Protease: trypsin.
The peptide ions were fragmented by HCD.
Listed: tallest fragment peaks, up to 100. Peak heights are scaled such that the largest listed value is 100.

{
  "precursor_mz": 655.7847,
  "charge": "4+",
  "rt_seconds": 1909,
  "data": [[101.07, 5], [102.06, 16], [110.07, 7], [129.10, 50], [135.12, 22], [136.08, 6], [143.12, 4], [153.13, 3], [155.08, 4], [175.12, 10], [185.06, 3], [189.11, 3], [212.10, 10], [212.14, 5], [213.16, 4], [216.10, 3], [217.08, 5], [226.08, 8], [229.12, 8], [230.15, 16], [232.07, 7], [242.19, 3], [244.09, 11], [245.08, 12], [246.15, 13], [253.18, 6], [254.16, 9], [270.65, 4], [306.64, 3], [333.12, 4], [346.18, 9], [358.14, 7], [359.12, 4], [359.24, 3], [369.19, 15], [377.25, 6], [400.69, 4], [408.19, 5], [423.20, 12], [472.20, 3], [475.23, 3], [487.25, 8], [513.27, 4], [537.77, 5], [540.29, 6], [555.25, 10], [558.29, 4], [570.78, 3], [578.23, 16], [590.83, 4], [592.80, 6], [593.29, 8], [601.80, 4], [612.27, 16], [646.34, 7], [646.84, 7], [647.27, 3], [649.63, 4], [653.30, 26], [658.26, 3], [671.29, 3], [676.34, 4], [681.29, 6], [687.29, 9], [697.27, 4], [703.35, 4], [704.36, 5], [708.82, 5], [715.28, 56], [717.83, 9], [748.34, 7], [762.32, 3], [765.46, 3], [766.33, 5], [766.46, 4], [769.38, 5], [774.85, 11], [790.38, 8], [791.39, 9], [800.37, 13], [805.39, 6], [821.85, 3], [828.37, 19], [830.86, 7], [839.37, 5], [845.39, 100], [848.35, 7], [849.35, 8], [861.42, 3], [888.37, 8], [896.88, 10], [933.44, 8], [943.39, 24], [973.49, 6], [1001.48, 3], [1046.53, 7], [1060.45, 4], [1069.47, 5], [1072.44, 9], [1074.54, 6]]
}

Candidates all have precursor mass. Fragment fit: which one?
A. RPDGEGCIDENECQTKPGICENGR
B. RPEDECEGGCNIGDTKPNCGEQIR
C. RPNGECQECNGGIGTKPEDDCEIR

Answer: A (RPDGEGCIDENECQTKPGICENGR).

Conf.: 99%
Ion assignments:
imm. Q: 101.07
imm. E: 102.06
internal-PG: 155.08
y1: 175.12
internal-TK-H2O: 212.14
internal-EN-CO: 216.10
internal-DE-CO: 217.08
internal-EN-H2O: 226.08
internal-ID: 229.12
internal-TK: 230.15
internal-CQ: 232.07
internal-EN: 244.09
internal-DE: 245.08
b2: 254.16
b6^2+: 306.64
internal-CQT: 333.12
y3: 346.18
b7^2+: 358.14
internal-DEN: 359.12
b3: 369.19
b4-H2O: 408.19
y8^2+: 423.20
b9^2+: 472.20
y4: 475.23
y9^2+: 487.25
y10^2+: 537.77
b5: 555.25
y5: 578.23
y11-H2O^2+: 592.80
y11-NH3^2+: 593.29
y11^2+: 601.80
b6: 612.27
y12^2+: 653.30
b12^2+: 658.26
a7: 687.29
b7-H2O: 697.27
y13-H2O^2+: 708.82
b7: 715.28
y13^2+: 717.83
y7: 748.34
y14-NH3^2+: 766.33
y14^2+: 774.85
a8: 800.37
b8: 828.37
y15-NH3^2+: 830.86
y15^2+: 839.37
y8: 845.39
b16^2+: 888.37
y16^2+: 896.88
b9: 943.39
y9: 973.49
b10: 1072.44
y10: 1074.54